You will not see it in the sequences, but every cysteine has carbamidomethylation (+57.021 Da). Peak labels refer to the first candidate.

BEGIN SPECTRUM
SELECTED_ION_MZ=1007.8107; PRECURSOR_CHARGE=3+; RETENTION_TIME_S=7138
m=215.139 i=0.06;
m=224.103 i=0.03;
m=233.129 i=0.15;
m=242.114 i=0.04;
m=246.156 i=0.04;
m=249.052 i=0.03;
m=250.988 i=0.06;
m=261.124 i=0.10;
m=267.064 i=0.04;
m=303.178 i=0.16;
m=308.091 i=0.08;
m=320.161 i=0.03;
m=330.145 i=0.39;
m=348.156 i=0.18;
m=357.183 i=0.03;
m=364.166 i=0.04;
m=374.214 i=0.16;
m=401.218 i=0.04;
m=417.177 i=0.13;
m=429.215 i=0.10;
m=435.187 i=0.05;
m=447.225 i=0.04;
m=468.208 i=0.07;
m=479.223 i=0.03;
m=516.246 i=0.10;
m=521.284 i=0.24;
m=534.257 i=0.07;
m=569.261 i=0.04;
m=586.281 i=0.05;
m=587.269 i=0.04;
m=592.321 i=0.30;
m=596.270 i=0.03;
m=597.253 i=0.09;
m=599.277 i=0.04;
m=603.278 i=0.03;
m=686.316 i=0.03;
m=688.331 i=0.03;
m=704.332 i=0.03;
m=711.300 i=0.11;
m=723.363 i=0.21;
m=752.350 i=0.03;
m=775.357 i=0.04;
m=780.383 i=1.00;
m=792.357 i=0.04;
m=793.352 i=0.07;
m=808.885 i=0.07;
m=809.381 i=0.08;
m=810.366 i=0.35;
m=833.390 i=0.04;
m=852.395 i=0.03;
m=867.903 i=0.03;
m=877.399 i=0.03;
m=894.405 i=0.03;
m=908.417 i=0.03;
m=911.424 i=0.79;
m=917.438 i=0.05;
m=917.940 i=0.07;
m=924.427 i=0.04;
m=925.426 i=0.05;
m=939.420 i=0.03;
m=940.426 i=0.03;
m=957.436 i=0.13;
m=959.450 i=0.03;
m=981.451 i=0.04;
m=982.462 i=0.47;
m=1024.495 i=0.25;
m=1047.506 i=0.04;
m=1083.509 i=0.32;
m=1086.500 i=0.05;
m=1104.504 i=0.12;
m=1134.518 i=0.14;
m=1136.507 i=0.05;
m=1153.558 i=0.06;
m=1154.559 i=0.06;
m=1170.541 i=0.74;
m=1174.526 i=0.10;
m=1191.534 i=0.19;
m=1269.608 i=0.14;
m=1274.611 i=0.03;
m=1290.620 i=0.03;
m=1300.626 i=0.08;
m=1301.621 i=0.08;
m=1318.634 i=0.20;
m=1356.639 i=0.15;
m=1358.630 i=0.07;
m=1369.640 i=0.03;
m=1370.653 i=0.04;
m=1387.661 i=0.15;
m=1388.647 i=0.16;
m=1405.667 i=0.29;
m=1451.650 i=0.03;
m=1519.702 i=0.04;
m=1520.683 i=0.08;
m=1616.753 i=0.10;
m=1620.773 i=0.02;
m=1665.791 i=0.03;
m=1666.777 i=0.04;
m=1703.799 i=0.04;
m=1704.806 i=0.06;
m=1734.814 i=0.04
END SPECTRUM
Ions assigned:
215.139,b2
224.103,int(PSG-H2O)
233.129,int(PY-CO)
242.114,int(PSG)
246.156,y2
261.124,int(PY)
303.178,y3
330.145,int(SPY-H2O)
348.156,int(SPY)
374.214,y4
435.187,int(SPYS)
447.225,int(PYSV)
468.208,int(PSGPE)
521.284,y5
534.257,int(PYSVS)
569.261,int(PEENV)
592.321,y6
597.253,int(PSGPEE)
723.363,y7
780.383,y8
808.885,y16^2
809.381,y16^2 iso1
852.395,y17^2
894.405,y9-NH3
911.424,y9
925.426,b9
982.462,y10
1024.495,b10
1083.509,y11
1153.558,b11-H2O
1154.559,b11-H2O iso1
1170.541,y12
1269.608,y13
1300.626,b12-H2O
1301.621,b12-H2O iso1
1318.634,b12
1356.639,y14
1387.661,b13-H2O
1388.647,b13-NH3
1405.667,b13
1519.702,y15
1616.753,y16
1665.791,b15
1703.799,y17
1704.806,y17 iso1
1734.814,b16-H2O
Proposed peptide: TLPSGPEENVFFSPYSVSTAMGMAFAGAR (99%)
Molecular formula: C135H201N33O42S2
Intensity explained: 71%
Bonds covered: 19 of 28
Order not shown by the fragments: T1-L2, P3-N9, A28-R29

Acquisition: Recorded for this sample: organism: Ixodes scapularis; material: saliva. The protease used was trypsin. Source instrument: Q Exactive.